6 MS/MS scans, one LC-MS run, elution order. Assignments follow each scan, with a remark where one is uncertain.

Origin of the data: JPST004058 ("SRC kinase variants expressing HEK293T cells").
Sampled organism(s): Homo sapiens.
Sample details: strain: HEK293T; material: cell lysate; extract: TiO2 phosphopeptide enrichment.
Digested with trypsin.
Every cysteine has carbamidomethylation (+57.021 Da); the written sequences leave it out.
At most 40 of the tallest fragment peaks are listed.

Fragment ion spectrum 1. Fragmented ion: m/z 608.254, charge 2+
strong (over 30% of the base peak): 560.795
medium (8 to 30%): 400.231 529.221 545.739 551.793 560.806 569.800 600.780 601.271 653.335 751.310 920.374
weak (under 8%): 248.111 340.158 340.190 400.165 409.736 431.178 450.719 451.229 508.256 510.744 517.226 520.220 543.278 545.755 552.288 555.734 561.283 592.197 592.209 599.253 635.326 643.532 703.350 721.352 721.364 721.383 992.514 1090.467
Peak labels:
y9++	529.22
y8	920.37
precursor-H2O++	599.25
y10-H2O++	555.73
y4	592.20
y9-H2O++	520.22
Call: SAHGATVY[Phospho]SDK, 80% / SAHGATVYS[Phospho]DK, 10%
These differ only in where the modification sits.
From protein: Leucine-zipper-like transcriptional regulator 1 (LZTR1, Q8N653)
Observed mass: 1214.493 Da

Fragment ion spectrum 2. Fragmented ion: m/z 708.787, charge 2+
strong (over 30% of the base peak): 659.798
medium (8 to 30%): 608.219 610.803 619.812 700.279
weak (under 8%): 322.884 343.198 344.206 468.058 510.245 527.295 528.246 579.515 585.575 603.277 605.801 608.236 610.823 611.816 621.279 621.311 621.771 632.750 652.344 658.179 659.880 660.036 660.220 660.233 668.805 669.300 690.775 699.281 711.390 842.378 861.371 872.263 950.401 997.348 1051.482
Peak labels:
precursor-H3PO4++	659.80
precursor-NH3++	700.28
b5-H3PO4	608.22
y7	711.39
y5	527.30
b7-H2O	872.26
Call: S[Phospho]RSQS[Phospho]PSPSPAR, 25% / SRS[Phospho]QS[Phospho]PSPSPAR, 15% / SRSQS[Phospho]PS[Phospho]PSPAR, 5% / S[Phospho]RSQSPS[Phospho]PSPAR, 5% / none of these, 50%
These differ only in where the modification sits.
Observed mass: 1415.559 Da

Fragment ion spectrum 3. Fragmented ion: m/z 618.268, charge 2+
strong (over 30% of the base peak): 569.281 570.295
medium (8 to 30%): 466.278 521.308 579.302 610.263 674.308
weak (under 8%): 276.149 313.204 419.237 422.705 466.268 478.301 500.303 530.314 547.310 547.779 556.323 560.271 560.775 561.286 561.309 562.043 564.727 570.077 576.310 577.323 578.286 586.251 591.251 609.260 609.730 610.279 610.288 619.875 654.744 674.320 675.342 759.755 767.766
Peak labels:
precursor-H3PO4++	569.28
precursor-H2O++	609.26
b3	419.24
Call: RYVS[Phospho]SEGTEK, 30% / RYVSS[Phospho]EGTEK, 20% / RYVSSEGT[Phospho]EK, 10% / none of these, 40%
These differ only in where the modification sits.
Observed mass: 1234.521 Da

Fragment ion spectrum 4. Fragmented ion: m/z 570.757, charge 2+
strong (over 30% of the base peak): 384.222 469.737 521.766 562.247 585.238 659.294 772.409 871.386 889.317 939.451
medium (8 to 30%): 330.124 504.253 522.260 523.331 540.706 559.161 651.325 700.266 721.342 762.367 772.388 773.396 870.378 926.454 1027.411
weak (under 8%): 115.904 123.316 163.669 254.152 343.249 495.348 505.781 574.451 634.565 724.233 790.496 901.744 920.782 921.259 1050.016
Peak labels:
precursor-H3PO4++	521.77
y4	585.24
b4	384.22
precursor-NH3++	562.25
y7	870.38
y5	700.27
y7-H3PO4	772.39
Call: NGVLGDS[Phospho]RDK, 90%
Modified residues: phosphorylation on S7
Share of listed intensity explained: 33%
From protein: Sodium-dependent multivitamin transporter (SLC5A6, Q9Y289)
Observed mass: 1139.499 Da
Order not shown by the fragments: N1-V3, S7-K10

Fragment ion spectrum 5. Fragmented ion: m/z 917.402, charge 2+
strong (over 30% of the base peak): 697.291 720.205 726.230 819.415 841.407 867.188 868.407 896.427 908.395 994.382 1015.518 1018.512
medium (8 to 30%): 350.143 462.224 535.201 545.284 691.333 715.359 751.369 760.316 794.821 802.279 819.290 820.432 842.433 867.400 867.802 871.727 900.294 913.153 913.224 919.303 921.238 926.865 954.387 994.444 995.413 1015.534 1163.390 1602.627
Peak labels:
precursor-H3PO4++	868.41
precursor-H2O++	908.40
y11	1015.52
b6	720.21
y16-H2O++	794.82
y7	691.33
b5-H3PO4	535.20
y4	462.22
b7	819.29
Call: RAS[Phospho]S[Phospho]ASVPAVGASAEGTR, 35% / RAS[Phospho]SAS[Phospho]VPAVGASAEGTR, 30% / RASS[Phospho]AS[Phospho]VPAVGASAEGTR, 25%
These differ only in where the modification sits.
From protein: Pantothenate kinase 2, mitochondrial (PANK2, Q9BZ23)
Observed mass: 1832.789 Da

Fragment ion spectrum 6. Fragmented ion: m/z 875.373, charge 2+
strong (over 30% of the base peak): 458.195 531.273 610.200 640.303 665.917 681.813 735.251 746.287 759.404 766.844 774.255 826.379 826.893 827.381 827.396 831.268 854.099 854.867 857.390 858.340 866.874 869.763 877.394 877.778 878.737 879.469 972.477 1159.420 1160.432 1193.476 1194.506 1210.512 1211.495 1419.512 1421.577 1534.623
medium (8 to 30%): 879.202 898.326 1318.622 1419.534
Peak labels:
b6-H2O	640.30
b4	458.20
precursor-H3PO4++	826.38
b9 isotope	1160.43
b9	1159.42
y9	1193.48
b11	1419.51
y11	1421.58
Call: GRDEVTEEY[Phospho]MELAK, 70% / GRDEVT[Phospho]EEYMELAK, 20%
These differ only in where the modification sits.
From protein: Histone-lysine N-methyltransferase SETD1B (SETD1B, Q9UPS6)
Observed mass: 1748.731 Da